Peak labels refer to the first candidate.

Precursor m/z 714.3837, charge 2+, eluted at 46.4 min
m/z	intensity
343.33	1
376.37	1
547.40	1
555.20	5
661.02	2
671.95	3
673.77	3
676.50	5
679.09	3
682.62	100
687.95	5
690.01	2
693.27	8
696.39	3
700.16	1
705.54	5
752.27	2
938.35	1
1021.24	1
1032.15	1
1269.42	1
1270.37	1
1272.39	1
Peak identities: [(376.37, "y1 +K[+229.1629]"), (547.40, "y3 +NG"), (676.50, "y4 +E"), (343.33, "b1 +[+229.1629]-L"), (705.54, "precursor-H2O 2+")]
Peptide: [+229.1629]-LM[+15.9949]FDENGK[+229.1629] 0.90
PTMs: a TMT 6/10/11-plex tag on the N-terminus, oxidation on M2 and a TMT 6/10/11-plex tag on K8 | Chemical formula: C57[13C]8H104N12[15N]2O19S | Matched intensity: 8% | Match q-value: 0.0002 | Taxon: Homo sapiens

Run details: Taxonomy: Homo sapiens. Conditions of this sample: run type: fraction series; material: hiPSC-derived pancreatic endocrine cells and adult pancreatic islets (mixed in TMT pool); extract: basic pH reversed-phase peptide fraction. Enzyme used for proteolysis: trypsin. MS2 spectra: CID, acquired on Orbitrap Fusion. Low-resolution MS/MS; allow 0.5 m/z on fragment masses.